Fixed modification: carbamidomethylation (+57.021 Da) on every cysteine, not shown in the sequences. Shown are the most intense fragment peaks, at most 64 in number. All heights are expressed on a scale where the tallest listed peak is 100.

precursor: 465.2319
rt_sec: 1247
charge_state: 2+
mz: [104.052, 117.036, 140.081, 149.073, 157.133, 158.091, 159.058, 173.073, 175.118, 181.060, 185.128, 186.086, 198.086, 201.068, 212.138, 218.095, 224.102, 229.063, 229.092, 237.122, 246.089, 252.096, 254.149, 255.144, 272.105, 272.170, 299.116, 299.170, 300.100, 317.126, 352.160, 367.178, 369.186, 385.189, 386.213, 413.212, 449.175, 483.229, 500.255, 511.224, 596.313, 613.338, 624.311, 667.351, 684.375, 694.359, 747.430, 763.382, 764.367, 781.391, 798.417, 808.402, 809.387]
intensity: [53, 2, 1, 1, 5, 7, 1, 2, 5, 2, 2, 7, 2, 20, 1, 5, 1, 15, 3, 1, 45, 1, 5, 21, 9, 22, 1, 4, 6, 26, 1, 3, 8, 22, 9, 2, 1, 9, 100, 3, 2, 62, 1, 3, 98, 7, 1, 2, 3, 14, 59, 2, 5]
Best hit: MNAINNPR
Estimated confidence: 99%
Mods: none; Formula: C37H64N14O12S; Precursor mass error: -6.1 ppm; Share of listed intensity explained: 85%; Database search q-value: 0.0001
Ions assigned: 104.052 [immonium M] | 157.133 [AI-CO internal] | 158.091 [y1-NH3] | 175.118 [y1] | 185.128 [AI internal] | 186.086 [NA internal] | 218.095 [a2] | 229.063 [b2-NH3] | 229.092 [NN internal] | 246.089 [b2] | 255.144 [y2-NH3] | 272.170 [y2] | 299.116 [b3-H2O] | 299.170 [NAI internal] | 300.100 [b3-NH3] | 317.126 [b3] | 369.186 [y3-NH3] | 386.213 [y3] | 413.212 [NAIN internal] | 483.229 [y4-NH3] | 500.255 [y4] | 596.313 [y5-NH3] | 613.338 [y5] | 667.351 [y6-NH3] | 684.375 [y6] | 781.391 [y7-NH3] | 798.417 [y7]

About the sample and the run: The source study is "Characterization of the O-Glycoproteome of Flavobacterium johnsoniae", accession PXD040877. The sample derives from Flavobacterium johnsoniae UW101. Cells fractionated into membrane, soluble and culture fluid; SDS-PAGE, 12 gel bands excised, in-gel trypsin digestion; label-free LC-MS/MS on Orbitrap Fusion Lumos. Experimental condition: strain: UW101; material: soluble fraction; extract: SDS-PAGE gel bands, trypsin digest. Proteolysis: trypsin. Which instrument? Orbitrap Fusion Lumos.